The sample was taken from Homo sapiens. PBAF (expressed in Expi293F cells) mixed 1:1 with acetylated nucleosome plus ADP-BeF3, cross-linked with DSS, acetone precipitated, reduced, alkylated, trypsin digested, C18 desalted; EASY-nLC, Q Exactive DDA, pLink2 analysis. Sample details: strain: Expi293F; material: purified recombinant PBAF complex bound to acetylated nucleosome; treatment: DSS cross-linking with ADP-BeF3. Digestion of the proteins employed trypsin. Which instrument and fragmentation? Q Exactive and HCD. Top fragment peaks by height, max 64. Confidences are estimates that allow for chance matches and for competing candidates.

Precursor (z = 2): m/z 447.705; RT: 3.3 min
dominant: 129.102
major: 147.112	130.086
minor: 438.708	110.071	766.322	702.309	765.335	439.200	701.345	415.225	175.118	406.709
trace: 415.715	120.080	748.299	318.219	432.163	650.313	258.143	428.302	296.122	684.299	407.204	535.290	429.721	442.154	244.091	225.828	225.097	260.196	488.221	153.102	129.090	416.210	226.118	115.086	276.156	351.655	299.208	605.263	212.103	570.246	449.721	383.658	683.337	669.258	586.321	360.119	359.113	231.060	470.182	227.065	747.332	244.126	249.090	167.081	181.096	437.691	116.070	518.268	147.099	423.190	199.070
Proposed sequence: KPMDM(ox)EK
Match confidence: tentative
Other possibilities: KPM(ox)DMEK, doubtful
Localization is not certain.
Protein: Protein polybromo-1 (PBRM1, Q86U86)
Neutral mass: 893.395 Da
Annotation (best match):
ion	m/z
y1-H2O	129.102
y1-NH3	130.086
y1	147.112
y2-H2O	258.143
y2	276.156
y6++	383.658
y3	423.190
y5-CH4SO	605.263
y5	669.258
b6-CH4SO	684.299
y6-CH4SO	702.309
b6	748.299